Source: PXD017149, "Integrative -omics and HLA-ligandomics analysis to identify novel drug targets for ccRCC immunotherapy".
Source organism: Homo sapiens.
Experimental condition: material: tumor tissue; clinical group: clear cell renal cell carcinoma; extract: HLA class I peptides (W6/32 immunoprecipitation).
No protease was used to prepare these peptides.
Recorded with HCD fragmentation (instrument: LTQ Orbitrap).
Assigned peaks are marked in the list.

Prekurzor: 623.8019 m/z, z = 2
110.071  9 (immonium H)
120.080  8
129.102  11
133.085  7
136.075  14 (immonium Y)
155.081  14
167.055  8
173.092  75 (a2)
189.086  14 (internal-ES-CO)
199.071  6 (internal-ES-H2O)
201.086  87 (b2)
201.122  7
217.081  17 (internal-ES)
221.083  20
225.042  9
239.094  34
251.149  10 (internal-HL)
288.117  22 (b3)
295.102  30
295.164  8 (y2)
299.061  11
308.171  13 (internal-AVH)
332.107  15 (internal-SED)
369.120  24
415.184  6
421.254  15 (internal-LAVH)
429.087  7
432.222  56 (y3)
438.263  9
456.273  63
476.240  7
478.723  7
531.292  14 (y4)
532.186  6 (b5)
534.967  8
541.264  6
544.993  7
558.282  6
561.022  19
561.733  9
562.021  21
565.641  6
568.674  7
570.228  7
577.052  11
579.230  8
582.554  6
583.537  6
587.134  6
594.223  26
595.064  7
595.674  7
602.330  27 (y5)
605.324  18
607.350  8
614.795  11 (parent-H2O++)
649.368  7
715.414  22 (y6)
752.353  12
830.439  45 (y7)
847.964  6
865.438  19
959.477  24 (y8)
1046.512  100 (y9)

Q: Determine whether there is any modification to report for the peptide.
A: The answer is no.

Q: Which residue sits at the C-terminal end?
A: Residue: tyrosine (Y).

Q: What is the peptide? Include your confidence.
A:
1. AESEDLAVHLY	99%